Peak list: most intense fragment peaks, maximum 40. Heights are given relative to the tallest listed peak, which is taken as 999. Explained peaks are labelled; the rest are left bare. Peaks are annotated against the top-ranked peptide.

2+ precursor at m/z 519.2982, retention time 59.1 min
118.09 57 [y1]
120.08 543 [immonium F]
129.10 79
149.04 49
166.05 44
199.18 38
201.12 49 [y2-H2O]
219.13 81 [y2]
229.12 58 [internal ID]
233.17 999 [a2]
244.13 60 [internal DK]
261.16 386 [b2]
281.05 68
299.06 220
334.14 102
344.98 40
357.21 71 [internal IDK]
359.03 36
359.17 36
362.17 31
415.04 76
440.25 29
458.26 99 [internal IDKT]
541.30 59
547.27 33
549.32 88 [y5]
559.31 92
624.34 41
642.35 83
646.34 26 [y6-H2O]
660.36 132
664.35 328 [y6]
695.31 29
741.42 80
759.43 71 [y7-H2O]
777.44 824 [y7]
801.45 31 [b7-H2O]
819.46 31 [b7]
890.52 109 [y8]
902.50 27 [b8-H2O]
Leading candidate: FLIDKTTTV
Confidence: 99%
Modifications: none | Matched intensity: 74% | Protein: Thyroxine-binding globulin (SERPINA7, P05543) | Protein positions: 225-233

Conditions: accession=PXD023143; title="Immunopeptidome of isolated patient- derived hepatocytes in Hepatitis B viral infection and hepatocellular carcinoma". organism=Homo sapiens. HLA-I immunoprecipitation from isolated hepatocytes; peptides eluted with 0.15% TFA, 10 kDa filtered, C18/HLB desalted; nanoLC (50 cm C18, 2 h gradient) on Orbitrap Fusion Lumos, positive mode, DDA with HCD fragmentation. Experimental condition: extract: HLA-I bound peptides (immunoprecipitation). Measurement was carried out with no protease digestion. Tandem mass spectra were obtained on Orbitrap Fusion Lumos by means of HCD fragmentation.